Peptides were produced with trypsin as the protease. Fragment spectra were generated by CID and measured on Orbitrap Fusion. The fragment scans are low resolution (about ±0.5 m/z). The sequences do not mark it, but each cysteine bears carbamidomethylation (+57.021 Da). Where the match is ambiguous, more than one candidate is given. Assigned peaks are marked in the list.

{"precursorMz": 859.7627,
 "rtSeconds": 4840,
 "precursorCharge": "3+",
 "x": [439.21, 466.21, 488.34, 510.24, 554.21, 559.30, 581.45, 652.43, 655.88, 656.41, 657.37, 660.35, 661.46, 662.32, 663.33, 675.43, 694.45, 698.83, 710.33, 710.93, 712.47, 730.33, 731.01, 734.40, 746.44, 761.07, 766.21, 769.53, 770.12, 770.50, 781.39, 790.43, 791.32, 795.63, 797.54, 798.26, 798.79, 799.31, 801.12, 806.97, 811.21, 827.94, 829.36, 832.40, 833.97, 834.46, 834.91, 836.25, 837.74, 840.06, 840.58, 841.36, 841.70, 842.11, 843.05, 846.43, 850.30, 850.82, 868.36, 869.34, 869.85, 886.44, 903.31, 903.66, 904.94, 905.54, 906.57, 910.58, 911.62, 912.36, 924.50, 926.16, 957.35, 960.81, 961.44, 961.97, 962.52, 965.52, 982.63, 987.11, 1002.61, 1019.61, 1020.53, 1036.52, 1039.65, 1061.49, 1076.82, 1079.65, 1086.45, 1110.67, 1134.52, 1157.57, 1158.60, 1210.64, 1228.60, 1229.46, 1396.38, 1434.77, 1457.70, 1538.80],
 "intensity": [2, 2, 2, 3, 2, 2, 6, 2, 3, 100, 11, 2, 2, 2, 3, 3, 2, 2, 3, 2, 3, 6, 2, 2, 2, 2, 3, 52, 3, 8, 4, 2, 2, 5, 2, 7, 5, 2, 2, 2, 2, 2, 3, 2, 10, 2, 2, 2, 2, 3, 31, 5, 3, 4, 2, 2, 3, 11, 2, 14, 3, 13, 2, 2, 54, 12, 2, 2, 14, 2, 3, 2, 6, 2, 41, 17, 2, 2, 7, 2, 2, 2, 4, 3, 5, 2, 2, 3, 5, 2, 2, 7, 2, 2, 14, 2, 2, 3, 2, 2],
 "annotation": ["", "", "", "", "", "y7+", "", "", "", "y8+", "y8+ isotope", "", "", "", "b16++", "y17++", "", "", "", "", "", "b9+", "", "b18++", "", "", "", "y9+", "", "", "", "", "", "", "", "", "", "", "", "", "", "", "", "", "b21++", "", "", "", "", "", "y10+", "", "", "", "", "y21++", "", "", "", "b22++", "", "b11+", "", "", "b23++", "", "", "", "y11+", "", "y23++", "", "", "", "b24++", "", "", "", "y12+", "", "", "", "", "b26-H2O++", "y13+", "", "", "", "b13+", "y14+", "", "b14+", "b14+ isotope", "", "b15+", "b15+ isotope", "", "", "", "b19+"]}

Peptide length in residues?
It contains 32 residues.

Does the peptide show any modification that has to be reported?
None to report.

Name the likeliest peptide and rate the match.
{"SAEGGADAAGVAEAAPAAAGAAALPAAGAAAK": "very strong"}

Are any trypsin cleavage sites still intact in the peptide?
None were missed.

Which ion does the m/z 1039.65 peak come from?
The ion at m/z 1039.65 is y13+, corresponding to the last 13 residues (GAAALPAAGAAAK), charge 1+.

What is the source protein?
CRC domain-containing protein (AB1Y20_020690, A0AB34JU68), residues 687 to 718.